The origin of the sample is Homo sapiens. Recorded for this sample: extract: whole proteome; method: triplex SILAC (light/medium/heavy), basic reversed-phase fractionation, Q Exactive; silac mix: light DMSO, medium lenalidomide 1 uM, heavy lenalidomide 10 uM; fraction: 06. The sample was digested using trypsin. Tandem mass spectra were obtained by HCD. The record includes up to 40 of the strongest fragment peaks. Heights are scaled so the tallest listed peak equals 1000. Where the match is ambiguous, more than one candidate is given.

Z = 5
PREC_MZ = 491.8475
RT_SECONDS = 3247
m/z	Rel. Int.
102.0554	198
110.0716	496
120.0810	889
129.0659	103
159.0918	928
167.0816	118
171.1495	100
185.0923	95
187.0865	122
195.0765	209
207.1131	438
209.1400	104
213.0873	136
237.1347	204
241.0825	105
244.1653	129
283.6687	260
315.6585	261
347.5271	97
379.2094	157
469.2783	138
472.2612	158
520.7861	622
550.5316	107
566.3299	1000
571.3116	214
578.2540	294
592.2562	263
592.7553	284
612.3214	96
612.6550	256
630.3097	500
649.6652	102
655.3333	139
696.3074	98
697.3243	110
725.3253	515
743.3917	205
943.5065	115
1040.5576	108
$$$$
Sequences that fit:
  QESFEAEKDHITPSLLHNGFR	high, 90%
Mods: none
Error: +3.4 ppm
Share of listed intensity explained: 49%
Source protein: Zinc finger protein 592 (ZNF592, Q92610)
Order not fixed by the main ion series: Q1-F4, A6-I11, S14-L15, H17-N18, G19-R21
What each peak is: 379.2094 (y3); 630.3097 (y5); 315.6585 (y5++); 743.3917 (y6); 943.5065 (y8); 472.2612 (y8++); 1040.5576 (y9); 520.7861 (y9++); 347.5271 (y9+++); 571.3116 (y10++); 612.3214 (y16+++); 655.3333 (y17+++); 241.0825 (b2-NH3); 592.2562 (b10-H2O++); 592.7553 (b10-NH3++); 167.0816 (internal PS-H2O); 185.0923 (internal PS); 102.0554 (imm E); 110.0716 (imm H); 120.0810 (imm F)